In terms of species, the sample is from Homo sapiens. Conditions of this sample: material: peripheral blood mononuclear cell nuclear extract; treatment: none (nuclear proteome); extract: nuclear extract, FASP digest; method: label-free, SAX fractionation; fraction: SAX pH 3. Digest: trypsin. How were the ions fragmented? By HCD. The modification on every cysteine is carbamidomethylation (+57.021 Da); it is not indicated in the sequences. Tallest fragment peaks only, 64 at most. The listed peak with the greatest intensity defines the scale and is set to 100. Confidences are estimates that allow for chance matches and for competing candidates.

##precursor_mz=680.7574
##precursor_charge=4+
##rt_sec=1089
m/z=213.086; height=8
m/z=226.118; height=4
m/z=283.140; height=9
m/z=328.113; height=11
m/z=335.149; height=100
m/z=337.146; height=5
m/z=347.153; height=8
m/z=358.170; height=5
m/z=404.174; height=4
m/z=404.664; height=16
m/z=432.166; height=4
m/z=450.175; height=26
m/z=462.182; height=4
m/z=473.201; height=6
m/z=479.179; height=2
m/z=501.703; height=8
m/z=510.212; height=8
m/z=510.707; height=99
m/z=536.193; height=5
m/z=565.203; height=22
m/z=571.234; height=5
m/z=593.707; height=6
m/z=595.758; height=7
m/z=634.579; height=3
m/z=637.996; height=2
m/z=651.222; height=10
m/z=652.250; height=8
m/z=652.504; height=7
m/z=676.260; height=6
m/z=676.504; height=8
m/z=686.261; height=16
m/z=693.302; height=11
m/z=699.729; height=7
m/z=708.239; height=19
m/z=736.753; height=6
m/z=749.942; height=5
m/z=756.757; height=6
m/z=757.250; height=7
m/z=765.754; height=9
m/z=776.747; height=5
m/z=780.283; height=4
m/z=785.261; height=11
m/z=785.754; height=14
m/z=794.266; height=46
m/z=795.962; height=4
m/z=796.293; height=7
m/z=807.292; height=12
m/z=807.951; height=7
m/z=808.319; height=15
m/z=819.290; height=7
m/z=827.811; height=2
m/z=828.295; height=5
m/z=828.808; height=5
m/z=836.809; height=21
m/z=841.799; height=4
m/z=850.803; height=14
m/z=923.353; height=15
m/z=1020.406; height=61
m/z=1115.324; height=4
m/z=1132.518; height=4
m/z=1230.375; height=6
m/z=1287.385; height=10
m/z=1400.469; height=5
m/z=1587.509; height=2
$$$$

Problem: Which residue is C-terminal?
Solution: R, arginine.

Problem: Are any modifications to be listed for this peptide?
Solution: Yes. Modification(s): deamidation on N22.

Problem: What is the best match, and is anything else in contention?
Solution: DGKGDACDHDDDNDGIPDDKDN[+0.9840]CR
Confidence: 99%
Runners-up: none found

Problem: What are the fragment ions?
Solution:
335.149 → y2
450.175 → y3
565.203 → y4
693.302 → y5
347.153 → y5²⁺
808.319 → y6
404.664 → y6²⁺
923.353 → y7
462.182 → y7²⁺
1020.406 → y8
510.707 → y8²⁺
595.758 → y10²⁺
634.579 → y16³⁺
749.942 → y19³⁺
807.292 → y21³⁺
358.170 → b4
473.201 → b5
819.290 → b8
536.193 → b10²⁺
593.707 → b11²⁺
651.222 → b12²⁺
708.239 → b13²⁺
765.754 → b14²⁺
1587.509 → b15
794.266 → b15²⁺
850.803 → b16²⁺
795.962 → b22³⁺
432.166 → y3-H2O
501.703 → y8-H2O²⁺
283.140 → b3-H2O
686.261 → b7-H2O
699.729 → b13-NH3²⁺
756.757 → b14-H2O²⁺
757.250 → b14-NH3²⁺
785.261 → b15-H2O²⁺
785.754 → b15-NH3²⁺
841.799 → b16-H2O²⁺
676.260 → precursor-H2O⁴⁺
676.504 → precursor-NH3⁴⁺
213.086 → int(PD)
328.113 → int(PDD)
571.234 → int(PDDKD)
796.293 → b22³⁺+i

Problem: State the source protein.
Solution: Thrombospondin-1 (THBS1, P07996), residues 888 to 911.

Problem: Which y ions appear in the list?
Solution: y2, y3, y4, y5, y6, y7, y8, y10, y16, y19 and y21.

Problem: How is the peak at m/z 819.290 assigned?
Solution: The m/z 819.290 peak is b8, meaning the first 8 residues (DGKGDACD), charge 1+.